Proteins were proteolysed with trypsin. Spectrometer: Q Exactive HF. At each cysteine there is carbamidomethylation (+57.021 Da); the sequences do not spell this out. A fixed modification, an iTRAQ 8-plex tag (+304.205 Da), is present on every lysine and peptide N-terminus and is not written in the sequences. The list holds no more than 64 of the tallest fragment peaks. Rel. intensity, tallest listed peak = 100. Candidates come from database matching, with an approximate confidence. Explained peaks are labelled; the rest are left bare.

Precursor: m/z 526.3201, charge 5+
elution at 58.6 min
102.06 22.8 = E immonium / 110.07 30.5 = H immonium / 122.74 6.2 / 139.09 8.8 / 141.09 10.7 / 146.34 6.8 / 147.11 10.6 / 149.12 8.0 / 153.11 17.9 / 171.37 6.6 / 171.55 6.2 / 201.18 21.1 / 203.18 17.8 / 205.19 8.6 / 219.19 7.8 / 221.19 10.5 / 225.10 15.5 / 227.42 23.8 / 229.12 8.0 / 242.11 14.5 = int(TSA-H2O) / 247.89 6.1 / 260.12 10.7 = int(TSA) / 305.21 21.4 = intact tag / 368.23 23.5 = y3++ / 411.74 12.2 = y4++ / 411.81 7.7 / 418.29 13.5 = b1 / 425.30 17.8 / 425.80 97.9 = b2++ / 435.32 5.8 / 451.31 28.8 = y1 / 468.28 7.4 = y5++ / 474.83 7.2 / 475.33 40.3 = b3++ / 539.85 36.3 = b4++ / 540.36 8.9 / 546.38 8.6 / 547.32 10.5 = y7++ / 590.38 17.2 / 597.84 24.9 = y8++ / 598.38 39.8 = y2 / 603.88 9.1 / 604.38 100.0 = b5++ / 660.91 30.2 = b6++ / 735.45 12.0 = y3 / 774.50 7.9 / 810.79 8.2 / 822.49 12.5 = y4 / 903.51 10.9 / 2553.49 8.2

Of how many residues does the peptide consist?
It contains 15 residues.

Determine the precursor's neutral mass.
The value is 2626.564 Da, the product of (m/z − 1.00728) and 5.

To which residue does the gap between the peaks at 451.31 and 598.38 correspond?
The interval measures 147.07 and matches phenylalanine (F), residue mass 147.07.

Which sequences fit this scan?
LKVEELITSAISHFK (0.99)

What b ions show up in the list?
b1, b2, b3, b4, b5 and b6.

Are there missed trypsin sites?
The count is 1, after K2.